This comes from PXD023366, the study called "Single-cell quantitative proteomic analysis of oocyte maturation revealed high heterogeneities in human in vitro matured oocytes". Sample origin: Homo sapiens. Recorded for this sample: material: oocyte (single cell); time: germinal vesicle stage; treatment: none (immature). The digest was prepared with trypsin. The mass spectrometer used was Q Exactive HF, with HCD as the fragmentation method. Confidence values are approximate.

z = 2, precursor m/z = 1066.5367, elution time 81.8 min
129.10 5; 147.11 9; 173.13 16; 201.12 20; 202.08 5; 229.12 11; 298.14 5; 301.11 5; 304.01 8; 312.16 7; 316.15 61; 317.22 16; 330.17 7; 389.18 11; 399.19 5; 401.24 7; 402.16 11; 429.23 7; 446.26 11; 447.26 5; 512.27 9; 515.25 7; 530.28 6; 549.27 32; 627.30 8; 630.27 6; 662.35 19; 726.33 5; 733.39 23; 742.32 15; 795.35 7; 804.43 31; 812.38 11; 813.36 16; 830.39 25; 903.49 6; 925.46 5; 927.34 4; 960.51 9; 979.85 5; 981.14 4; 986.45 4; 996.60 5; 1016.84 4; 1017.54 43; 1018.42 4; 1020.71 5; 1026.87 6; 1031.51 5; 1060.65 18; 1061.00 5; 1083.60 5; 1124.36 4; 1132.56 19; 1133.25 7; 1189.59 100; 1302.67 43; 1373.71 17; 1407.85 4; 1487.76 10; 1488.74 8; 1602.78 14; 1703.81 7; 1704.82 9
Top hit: SLDLTDNALGDGGVAALCEGLK, probability 0.99
Molecular formula: C89H150N24O34S
Intensity explained: 79%
Cleavages seen: 19 of 21
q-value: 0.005
Protein: NACHT, LRR and PYD domains-containing protein 5 (NLRP5, P59047)
Protein positions: 1069-1090
Species: Homo sapiens
Residues the ladder does not order: S1-L2, G20-L21
Marked peaks:
y(1)-H2O: 129.10
y(1): 147.11
a(2): 173.13
b(2): 201.12
internal-LD: 229.12
b(3)-H2O: 298.14
internal-DNA: 301.11
internal-DLT-H2O: 312.16
b(3): 316.15
y(3): 317.22
internal-DLT: 330.17
a(4): 401.24
internal-TDNA: 402.16
b(4): 429.23
y(4): 446.26
b(5)-H2O: 512.27
b(5): 530.28
y(5): 549.27
b(6)-H2O: 627.30
y(6): 662.35
y(7): 733.39
b(7)-NH3: 742.32
y(8): 804.43
b(8)-H2O: 812.38
b(8)-NH3: 813.36
b(8): 830.39
y(9): 903.49
b(9)-H2O: 925.46
y(10): 960.51
y(11): 1017.54
y(12): 1132.56
y(13): 1189.59
y(14): 1302.67
y(15): 1373.71
y(16): 1487.76
y(17): 1602.78